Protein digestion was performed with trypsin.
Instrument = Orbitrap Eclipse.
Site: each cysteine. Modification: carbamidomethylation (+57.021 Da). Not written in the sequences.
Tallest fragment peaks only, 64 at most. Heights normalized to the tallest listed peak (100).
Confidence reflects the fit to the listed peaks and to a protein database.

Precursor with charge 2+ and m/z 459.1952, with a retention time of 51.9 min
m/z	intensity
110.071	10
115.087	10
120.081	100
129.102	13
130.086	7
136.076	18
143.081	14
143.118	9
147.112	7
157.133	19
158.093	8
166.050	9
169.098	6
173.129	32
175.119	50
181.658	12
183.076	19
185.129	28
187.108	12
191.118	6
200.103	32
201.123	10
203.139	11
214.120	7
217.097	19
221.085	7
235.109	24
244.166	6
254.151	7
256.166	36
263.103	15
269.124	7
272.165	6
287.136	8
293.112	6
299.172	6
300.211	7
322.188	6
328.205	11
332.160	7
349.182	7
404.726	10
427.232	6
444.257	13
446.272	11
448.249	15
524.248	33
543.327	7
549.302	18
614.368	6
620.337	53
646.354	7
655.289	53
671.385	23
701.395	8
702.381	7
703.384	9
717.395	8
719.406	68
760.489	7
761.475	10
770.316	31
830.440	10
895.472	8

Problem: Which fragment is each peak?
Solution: 175.119 = y1 +R | 524.248 = y4 +GYE | 655.289 = y5 +M | 770.316 = y6 +D | 263.103 = b2 +FD | 158.093 = y1-NH3 | 287.136 = y2-NH3 | 235.109 = a2 | 120.081 = immonium F | 136.076 = immonium Y

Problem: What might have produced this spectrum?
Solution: {"FDMGYER": 0.99}
Probable second peptide in the scan: AGILQSHGAVPTAR [z=3] - 444.257 = y4 | 543.327 = y5 | 614.368 = y6 | 671.385 = y7 | 895.472 = y9